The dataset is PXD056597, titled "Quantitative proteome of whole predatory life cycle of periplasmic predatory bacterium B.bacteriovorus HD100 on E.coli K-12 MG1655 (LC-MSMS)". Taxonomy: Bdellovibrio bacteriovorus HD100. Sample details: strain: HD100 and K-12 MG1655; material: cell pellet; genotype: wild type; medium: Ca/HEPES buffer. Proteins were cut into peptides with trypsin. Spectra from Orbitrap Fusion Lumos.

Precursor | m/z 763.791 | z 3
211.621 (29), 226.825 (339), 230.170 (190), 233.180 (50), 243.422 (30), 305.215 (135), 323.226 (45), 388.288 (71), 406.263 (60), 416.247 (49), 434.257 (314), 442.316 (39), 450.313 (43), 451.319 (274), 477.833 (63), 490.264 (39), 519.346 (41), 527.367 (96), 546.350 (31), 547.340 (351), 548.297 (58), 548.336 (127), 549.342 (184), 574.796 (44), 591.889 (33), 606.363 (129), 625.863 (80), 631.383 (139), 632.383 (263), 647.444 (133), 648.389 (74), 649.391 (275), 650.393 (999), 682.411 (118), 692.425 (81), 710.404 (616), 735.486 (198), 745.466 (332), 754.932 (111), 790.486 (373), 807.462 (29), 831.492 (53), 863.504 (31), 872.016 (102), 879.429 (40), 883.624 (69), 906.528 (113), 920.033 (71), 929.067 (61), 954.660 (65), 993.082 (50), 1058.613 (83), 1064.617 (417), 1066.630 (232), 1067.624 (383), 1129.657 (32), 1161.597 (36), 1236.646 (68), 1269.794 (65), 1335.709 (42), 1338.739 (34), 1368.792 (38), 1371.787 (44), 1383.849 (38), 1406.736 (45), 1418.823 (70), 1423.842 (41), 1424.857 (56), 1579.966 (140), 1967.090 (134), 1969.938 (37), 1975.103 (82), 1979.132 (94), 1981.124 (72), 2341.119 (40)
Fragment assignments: 710.40 b3; 790.49 y9²⁺; 547.34 b2; 434.26 b1; 451.32 y1; 1579.97 y9; 305.22 tag ion; 682.41 a3; 906.53 b5; 872.02 y10²⁺; 527.37 y4²⁺; 692.43 y7²⁺; 920.03 b11²⁺; 883.62 y2; 1236.65 b8; 954.66 y3; 1269.79 y6; 477.83 y3²⁺; 406.26 a1; 1406.74 b10; 1335.71 b9; 519.35 a2; 442.32 y2²⁺; 1383.85 y7; 591.89 y5²⁺; 863.50 y10-NH3²⁺; 807.46 b4
Best match: [+304.2071]-ELYPVNSEVAK[+304.2071]K[+304.2071] 99%
Elemental formula: C86[13C]21H176N18[15N]6O29
Theoretical neutral mass: 2288.3562 Da
Intensity explained: 36%
Cleavages seen: 11 of 11
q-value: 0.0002
Protein: Acetyl-coenzyme A synthetase (acsA, Q6MNF1)
Taxon: Bdellovibrio bacteriovorus
Measured neutral mass: 2288.351 Da